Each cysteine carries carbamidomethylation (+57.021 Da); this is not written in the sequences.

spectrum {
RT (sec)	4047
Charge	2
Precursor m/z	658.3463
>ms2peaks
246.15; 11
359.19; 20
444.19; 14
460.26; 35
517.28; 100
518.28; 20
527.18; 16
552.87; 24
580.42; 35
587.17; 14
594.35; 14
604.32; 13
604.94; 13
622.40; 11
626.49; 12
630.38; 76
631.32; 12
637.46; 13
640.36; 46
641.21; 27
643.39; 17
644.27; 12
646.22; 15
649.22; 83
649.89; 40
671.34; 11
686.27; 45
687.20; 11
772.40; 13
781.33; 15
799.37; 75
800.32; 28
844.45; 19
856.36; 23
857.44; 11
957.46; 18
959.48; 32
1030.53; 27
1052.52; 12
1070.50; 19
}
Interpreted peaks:
- y2+ +AR, 246.15
- y3+ +L, 359.19
- y4+ +T, 460.26
- y5+ +G, 517.28
- y6+ +I, 630.38
- y8+ +DV, 844.45
- y9+ +D, 959.48
- y10+ +A, 1030.53
- y11++ +E, 580.42
- b6+, 587.17
- b7+ +V, 686.27
- b8+ +I, 799.37
- b9+ +G, 856.36
- b10+ +T, 957.46
- b11+ +L, 1070.50
- b8-H2O+, 781.33
- b11-H2O+, 1052.52
- a5+, 444.19
- parent-H2O++, 649.22
- y5+ iso1, 518.28
- y6+ iso1, 631.32
- b7+ iso1, 687.20
- b8+ iso1, 800.32
- b9+ iso1, 857.44
Suggested sequence: GVEADDVIGTLAR (almost certain, 99%)
Molecular formula: C55H94N16O21
Calculated mass: 1314.6779 Da
Precursor mass error: +0.1 ppm
Explained intensity: 72%
Bond coverage: 10 of 12
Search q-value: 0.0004
From protein: DNA polymerase I (polA, P00582)
Species: Escherichia coli
Measured neutral mass: 1314.678 Da
Termini: one end was not made by the enzyme

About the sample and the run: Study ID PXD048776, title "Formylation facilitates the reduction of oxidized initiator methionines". The analysed material came from Escherichia coli. Sample details: method: C18 nanoLC, Orbitrap Fusion Lumos, positive mode, DDA CID. Peptides were produced with trypsin as the protease. The technique used to fragment the peptides was CID. Fragment masses are of low resolution, good to about 0.5 m/z.